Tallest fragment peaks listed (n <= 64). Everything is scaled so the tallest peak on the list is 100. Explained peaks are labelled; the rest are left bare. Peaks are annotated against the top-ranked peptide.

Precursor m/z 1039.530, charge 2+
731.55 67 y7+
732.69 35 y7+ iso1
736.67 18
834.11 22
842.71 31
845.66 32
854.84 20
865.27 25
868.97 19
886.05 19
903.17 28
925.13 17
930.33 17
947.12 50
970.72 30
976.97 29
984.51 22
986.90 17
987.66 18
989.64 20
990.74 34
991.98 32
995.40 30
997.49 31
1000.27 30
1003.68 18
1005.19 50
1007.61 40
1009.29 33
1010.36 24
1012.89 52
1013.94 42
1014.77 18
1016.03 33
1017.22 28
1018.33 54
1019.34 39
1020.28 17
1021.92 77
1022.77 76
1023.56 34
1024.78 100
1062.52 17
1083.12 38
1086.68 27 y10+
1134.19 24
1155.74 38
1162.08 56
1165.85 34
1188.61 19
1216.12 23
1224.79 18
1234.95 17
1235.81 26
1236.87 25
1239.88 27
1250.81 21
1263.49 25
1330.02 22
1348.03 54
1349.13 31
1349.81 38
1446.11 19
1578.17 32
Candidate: FKEDIETEEIIPSSEAIK
Conf.: probable
Alternatives: none in contention
PTMs: none; Molecular formula: C92H148N20O34; Calculated mass: 2077.0467 Da; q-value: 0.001; Source protein: ABC transporter domain-containing protein (SELMODRAFT_419486, D8S938); Residues: 141-158; Precursor neutral mass: 2077.045 Da

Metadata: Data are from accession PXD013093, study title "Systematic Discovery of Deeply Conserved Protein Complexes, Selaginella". Sample organism: Selaginella moellendorffii. The sample: run type: fraction series; material: green tissue; extract: native protein extract, size exclusion chromatography; fraction: SEC fraction 05. Proteins were proteolysed with trypsin. Instrument used: Orbitrap Fusion Lumos. Fragment masses are of low resolution, good to about 0.5 m/z.